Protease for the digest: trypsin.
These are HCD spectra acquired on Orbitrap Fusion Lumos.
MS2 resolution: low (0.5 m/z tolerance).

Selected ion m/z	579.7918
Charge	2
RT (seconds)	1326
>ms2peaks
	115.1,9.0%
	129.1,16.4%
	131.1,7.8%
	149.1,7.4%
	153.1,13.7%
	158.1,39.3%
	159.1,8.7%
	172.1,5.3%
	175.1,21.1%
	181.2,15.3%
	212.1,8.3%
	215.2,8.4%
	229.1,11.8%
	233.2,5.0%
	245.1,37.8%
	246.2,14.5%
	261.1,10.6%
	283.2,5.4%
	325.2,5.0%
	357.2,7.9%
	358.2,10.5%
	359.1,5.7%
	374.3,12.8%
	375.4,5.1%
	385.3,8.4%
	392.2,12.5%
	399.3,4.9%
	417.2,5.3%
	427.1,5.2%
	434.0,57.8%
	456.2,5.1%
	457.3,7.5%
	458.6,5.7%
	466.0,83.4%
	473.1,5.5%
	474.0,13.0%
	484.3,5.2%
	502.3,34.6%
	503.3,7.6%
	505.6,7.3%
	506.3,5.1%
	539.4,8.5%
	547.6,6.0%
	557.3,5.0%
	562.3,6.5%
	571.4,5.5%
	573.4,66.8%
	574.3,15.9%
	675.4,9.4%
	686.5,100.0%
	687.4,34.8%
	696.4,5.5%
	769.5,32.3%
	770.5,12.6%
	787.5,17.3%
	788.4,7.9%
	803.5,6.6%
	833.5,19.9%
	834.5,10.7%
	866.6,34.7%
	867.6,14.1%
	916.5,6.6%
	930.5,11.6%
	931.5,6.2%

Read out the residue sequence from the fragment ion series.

Taking the precursor at m/z 579.7918 with its charge of 2+, we get a neutral mass of 1157.569 Da.

In the y series, reading runs from the C-terminus and begins at water plus a proton (19.018):
y1 175.1: +156.1 = R
y2 246.2: +71.1 = A
y3 374.3: +128.1 = K/Q
y4 502.3: +128.0 = K/Q
y5 573.4: +71.1 = A
y6 686.5: +113.1 = L/I
y7 833.5: +147.0 = a mass that would fit F, or M(+15.99)
y8 930.5: +97.0 = P
Gap from the last y ion to MH+: 228.1 = a gap that could be D + L/I, or E + V, or M + P, or N + N

b series read N-terminus first; origin at a proton (1.007):
b(n) 115.1: +114.1 = a mass that would fit N, or G + G
b(n) 229.1: +114.0 = N
b(n) 473.1: +244.0 = a gap that could be D + E, or F + P, or L/I + M, or M(+15.99) + P

Putting the steps together: [114.1 Da]NP[147.0 Da]LA(K/Q)(K/Q)AR. This is not a full sequence. Read L as L or I.

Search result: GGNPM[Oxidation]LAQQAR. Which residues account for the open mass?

114.1: GG, 114.043 by calculation
147.0: M[Oxidation], 147.035 by calculation
Peptide mass: 1157.561 Da (calculated).

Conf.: 0.99
Peak annotations: 686.5 [y6], 466.0 [y8(2+)], 573.4 [y5], 158.1 [y1-NH3], 687.4 [y6 13C], 502.3 [y4], 175.1 [y1], 833.5 [y7], 574.3 [y5 13C], 246.2 [y2], 374.3 [y3], 229.1 [b3], 930.5 [y8], 834.5 [y7 13C], 115.1 [b2], 212.1 [b3-NH3], 357.2 [y3-NH3], 503.3 [y4 13C], 931.5 [y8 13C], 473.1 [b5], 484.3 [y4-H2O], 456.2 [b5-NH3]